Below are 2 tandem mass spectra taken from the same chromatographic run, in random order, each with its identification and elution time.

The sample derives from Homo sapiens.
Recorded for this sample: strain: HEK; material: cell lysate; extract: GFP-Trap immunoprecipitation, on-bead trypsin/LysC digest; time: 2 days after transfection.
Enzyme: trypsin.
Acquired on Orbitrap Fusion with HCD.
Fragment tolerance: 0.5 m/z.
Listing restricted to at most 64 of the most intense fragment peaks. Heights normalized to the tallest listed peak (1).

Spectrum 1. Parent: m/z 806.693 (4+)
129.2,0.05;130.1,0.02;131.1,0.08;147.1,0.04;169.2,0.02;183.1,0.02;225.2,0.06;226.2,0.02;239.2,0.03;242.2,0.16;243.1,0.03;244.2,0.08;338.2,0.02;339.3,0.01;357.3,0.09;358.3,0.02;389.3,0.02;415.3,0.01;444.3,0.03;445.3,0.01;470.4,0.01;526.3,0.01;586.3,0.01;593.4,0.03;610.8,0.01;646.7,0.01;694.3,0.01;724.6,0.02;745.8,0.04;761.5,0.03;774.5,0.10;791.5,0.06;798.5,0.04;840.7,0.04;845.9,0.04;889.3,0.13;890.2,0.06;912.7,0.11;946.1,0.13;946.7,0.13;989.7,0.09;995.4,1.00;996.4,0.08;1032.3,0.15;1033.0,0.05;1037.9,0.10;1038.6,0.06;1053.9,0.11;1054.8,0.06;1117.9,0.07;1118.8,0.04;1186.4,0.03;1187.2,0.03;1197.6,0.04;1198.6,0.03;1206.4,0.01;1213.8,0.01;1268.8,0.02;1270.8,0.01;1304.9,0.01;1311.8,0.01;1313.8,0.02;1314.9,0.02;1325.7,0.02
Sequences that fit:
* IQFTSLYHKEEAPASPLRPLYPQISPLK, probability 98%
Peak labels: 129.2 (y1-H2O), 147.1 (y1), 225.2 (b2-NH3), 242.2 (b2), 357.3 (y3), 358.3 (y3 M+1), 389.3 (b3), 444.3 (y4), 593.4 (y16^3), 745.8 (y20^3), 761.5 (y13^2), 840.7 (y15^2), 889.3 (y16^2), 946.1 (y25^3), 1037.9 (y27^3), 1053.9 (y19^2), 1117.9 (y20^2), 1186.4 (y21^2)
Retention time: 67.5 min

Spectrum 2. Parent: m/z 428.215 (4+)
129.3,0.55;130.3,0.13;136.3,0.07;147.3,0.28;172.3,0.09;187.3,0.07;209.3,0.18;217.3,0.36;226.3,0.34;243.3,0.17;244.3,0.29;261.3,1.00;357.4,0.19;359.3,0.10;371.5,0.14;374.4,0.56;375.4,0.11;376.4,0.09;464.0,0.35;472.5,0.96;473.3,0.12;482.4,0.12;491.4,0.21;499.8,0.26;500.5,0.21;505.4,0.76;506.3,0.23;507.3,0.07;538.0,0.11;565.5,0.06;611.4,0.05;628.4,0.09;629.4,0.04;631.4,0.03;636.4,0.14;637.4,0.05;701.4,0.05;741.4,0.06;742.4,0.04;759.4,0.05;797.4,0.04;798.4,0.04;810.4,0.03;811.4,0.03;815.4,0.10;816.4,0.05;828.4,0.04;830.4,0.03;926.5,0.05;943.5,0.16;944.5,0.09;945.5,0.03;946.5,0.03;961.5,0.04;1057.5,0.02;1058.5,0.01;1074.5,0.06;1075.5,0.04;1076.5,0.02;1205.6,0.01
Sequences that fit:
* KNKEQLSDMMMINK, probability 99%
Peak labels: 129.3 (y1-H2O), 147.3 (y1), 226.3 (b2-NH3), 243.3 (b2), 244.3 (y2-NH3), 261.3 (y2), 357.4 (y3-NH3), 359.3 (b9^3), 371.5 (b3 or b6^2), 374.4 (y3), 375.4 (y3 M+1), 472.5 (b8^2), 482.4 (b4-H2O), 500.5 (b4), 505.4 (y4), 506.3 (y4 M+1), 538.0 (b9^2), 611.4 (b5-NH3), 628.4 (b5), 629.4 (b5 M+1), 636.4 (y5), 637.4 (y5 M+1), 741.4 (b6), 828.4 (b7), 943.5 (b8), 944.5 (b8 M+1), 1074.5 (b9), 1075.5 (b9 M+1), 1205.6 (b10)
Retention time: 26.0 min